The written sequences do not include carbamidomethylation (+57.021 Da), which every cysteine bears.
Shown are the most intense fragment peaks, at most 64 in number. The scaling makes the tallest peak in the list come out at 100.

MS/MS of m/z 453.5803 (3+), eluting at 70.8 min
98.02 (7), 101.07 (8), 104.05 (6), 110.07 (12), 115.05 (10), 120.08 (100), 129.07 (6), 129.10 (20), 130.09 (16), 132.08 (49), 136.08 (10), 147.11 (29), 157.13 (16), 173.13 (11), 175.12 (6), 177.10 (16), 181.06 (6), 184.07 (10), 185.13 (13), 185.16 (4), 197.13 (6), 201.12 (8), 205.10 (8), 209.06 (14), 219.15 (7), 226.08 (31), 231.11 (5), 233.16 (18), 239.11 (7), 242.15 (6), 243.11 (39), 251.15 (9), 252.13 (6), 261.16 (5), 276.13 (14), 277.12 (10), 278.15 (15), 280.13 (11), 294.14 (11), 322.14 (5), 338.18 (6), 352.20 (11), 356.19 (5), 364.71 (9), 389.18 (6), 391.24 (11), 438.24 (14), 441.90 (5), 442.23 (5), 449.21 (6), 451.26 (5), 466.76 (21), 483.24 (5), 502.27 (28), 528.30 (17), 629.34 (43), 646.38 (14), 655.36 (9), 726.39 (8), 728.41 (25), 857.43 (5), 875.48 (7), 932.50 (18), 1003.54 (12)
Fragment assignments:
120.08: immonium F
629.34: y5
243.11: b2
226.08: b2-NH3
147.11: y1
502.27: y9++
728.41: y6
466.76: y8++
129.10: y1-H2O
932.50: y8
528.30: y4
130.09: y1-NH3
157.13: int(IA-CO)
177.10: int(GF-CO)
278.15: y2
438.24: y7++
276.13: int(AGF)
185.13: int(IA)
110.07: immonium H
1003.54: y9
352.20: int(THL)
173.13: int(VT-CO)
391.24: y3
364.71: y6++
251.15: int(HL)
101.07: immonium Q
205.10: int(GF)
201.12: int(VT)
239.11: int(TH)
875.48: y7
242.15: int(QI)
104.05: immonium M
338.18: b3-H2O
129.07: int(AG)
356.19: b3
451.26: int(VTHL)
483.24: int(THLM)
Putative IDs:
* NQIAGFVTHLMK (confident)
Chemical formula: C61H99N17O16S
Error: +1.1 ppm
Share of listed intensity explained: 71%
Bond coverage: 10 of 11
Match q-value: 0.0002

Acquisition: Digest: trypsin. Instrument: Q Exactive HF-X; fragmentation: HCD.